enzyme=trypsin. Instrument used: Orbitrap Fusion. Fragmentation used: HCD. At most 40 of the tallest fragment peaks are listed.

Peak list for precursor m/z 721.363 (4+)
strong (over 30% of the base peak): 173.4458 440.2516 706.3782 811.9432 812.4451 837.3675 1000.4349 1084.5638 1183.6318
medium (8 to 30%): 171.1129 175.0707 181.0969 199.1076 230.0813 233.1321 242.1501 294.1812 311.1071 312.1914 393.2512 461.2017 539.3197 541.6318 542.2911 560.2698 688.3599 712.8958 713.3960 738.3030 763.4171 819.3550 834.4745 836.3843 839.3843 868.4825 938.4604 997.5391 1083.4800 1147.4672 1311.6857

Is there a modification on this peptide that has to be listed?
Yes. Modification list: deamidation on N3 and oxidation on M9.

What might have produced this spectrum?
DSN[Deamidated]KYEVYM[Oxidation]LPTLQVSYKPTDFVK
Confidence: 90%

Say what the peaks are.
171.11: internal PT-CO | 175.07: a2 | 181.10: internal PT-H2O | 199.11: internal PT | 242.15: internal LQ | 294.18: internal LPT-H2O | 311.11: internal YM[Oxidation] | 312.19: internal LPT | 393.25: y3 | 440.25: internal PTLQ | 461.20: internal PTDF | 539.32: internal PTLQV | 541.63: y14^3+ | 560.27: internal PTDFV | 688.36: y6-H2O | 706.38: y6 | 712.90: y12^2+ | 713.40: y12^2+ M+1 | 738.30: b6 | 763.42: y13^2+ | 811.94: y14^2+ | 812.45: y14^2+ M+1 | 819.36: b7-H2O | 834.47: y7 | 837.37: b7 | 868.48: y15^2+ | 997.54: y8 | 1000.43: b8 | 1084.56: y9 | 1147.47: b9 | 1183.63: y10 | 1311.69: y11

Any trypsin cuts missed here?
The missed-cleavage count is 1, with no cut after K4.

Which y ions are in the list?
y3, y6, y7, y8, y9, y10, y11, y12, y13, y14 and y15.